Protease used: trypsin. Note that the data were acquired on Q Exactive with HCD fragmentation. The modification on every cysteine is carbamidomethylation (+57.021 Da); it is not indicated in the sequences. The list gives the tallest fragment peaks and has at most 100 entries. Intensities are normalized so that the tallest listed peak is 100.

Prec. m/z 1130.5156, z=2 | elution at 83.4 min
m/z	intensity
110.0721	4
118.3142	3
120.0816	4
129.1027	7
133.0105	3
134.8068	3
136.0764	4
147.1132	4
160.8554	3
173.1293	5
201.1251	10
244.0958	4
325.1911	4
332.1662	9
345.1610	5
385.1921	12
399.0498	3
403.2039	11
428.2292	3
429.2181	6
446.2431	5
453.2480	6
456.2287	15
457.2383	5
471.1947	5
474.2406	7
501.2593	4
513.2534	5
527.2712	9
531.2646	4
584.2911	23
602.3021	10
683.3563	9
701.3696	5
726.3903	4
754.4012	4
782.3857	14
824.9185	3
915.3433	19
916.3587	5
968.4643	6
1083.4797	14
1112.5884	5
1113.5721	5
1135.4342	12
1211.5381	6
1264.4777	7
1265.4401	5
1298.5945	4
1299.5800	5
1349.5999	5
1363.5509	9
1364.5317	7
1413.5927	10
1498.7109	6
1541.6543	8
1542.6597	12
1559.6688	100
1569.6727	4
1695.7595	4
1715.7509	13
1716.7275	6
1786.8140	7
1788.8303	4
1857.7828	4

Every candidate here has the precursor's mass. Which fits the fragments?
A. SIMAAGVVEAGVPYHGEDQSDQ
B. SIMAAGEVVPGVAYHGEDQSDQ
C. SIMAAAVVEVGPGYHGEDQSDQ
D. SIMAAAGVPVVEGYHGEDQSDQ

Candidate D. Totals of matched b and y ions: 7 for A, 7 for B, 8 for C and 13 for D.

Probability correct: 99%
Assignments: 110.07 (imm. H); 136.08 (imm. Y); 173.13 (a2); 201.13 (b2); 244.10 (y2-H2O); 325.19 (internal AGVP); 332.17 (b3); 345.16 (internal MAAA); 385.19 (b4-H2O); 403.20 (b4); 446.24 (a5); 456.23 (b5-H2O); 474.24 (b5); 527.27 (b6-H2O); 584.29 (b7-H2O); 602.30 (b7); 683.36 (b8-H2O); 701.37 (b8); 915.34 (y8); 1135.43 (y10); 1264.48 (y11); 1363.55 (y12); 1541.65 (y14-H2O); 1542.66 (y14-NH3); 1559.67 (y14); 1715.75 (y16); 1786.81 (y17)